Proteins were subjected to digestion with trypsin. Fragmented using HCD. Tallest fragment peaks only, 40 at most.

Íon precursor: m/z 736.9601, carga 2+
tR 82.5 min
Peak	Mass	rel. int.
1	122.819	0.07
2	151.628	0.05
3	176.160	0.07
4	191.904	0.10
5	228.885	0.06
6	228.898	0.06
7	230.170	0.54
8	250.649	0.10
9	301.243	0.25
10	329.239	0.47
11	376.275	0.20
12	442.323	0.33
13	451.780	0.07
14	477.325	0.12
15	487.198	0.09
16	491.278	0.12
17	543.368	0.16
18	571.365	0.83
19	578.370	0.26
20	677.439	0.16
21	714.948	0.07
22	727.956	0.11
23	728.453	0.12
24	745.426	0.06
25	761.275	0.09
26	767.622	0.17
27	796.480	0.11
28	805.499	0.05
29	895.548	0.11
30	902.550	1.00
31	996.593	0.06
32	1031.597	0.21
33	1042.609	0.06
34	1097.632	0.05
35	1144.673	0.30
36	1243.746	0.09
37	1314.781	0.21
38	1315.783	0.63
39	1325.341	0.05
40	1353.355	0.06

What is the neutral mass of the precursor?
Applying (m/z − 1.00728) × 2 yields 1471.906 Da.

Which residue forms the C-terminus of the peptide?
Lysine, i.e. K.

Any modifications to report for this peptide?
Yes; a TMT 6/10/11-plex tag on the N-terminus and a TMT 6/10/11-plex tag on K9.

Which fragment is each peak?
cleaved tag	230.170
a1	301.243
b1	329.239
y1	376.275
b2	442.323
y6^2+	451.780
y2	477.325
a3	543.368
b3	571.365
y3	578.370
y4	677.439
p-18^2+	727.956
p-17^2+	728.453
b5	796.480
y5	805.499
b6	895.548
y6	902.550
b7	996.593
y7	1031.597
b8	1097.632
y8	1144.673

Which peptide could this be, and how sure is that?
1. (+229.16)-VLEPQVTTK(+229.16) (99%)

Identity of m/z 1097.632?
m/z 1097.632 is identified as b8, representing the first 8 residues (VLEPQVTT), charge 1+.

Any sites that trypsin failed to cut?
None present.

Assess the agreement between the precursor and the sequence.
From the calculated m/z, 736.9581, an error of +2.8 ppm follows.

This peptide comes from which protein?
DNA-binding response regulator (BWR10_08080, A0AAP7KKT7), residues 124 to 132; it is shared, with other genes numbering 1.